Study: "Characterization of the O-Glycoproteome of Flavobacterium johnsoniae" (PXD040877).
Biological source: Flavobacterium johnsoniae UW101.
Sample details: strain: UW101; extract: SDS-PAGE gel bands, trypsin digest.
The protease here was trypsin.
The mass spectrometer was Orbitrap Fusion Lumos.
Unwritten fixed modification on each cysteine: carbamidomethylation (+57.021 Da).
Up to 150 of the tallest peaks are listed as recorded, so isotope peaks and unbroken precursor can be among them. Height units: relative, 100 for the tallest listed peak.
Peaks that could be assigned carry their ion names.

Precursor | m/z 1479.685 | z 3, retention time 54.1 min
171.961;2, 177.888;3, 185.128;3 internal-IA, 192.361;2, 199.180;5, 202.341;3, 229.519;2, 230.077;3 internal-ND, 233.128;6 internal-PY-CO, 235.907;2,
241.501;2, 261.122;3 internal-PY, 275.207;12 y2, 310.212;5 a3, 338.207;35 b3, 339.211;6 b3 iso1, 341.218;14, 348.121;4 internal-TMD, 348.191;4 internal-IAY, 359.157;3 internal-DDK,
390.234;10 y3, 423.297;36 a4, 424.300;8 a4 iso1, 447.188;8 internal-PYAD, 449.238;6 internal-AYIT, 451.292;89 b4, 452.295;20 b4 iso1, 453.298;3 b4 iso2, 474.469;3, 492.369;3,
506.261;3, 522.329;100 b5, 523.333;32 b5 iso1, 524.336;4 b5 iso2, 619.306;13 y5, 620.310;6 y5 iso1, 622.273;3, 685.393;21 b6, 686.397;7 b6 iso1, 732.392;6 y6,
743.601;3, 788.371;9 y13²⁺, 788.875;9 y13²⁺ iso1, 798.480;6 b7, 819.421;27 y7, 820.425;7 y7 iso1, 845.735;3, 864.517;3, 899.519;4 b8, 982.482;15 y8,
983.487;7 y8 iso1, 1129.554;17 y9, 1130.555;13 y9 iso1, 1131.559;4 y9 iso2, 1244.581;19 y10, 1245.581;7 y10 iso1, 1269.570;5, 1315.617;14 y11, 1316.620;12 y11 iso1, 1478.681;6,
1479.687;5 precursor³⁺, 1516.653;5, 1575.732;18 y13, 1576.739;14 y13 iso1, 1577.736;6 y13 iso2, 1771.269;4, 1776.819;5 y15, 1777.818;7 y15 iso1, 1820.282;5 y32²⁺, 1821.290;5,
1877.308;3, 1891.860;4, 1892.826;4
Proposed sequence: (-17.03)-QILIAYITGATNGWDHNYDALTMDSNPYADFYSINDDKK
Probability: 0.90
Chemical formula: C199H286N48O66S
Explained intensity: 88%
Bond coverage: 17 of 38
Protein match: T9SS type A sorting domain-containing protein (Fjoh_3108, A5FF99)
Protein positions: 71-109
Organism: Flavobacterium johnsoniae
Stretches of unproven order: Q1-L3, G9-D24, S25-N26, P27-Y28, N35-D36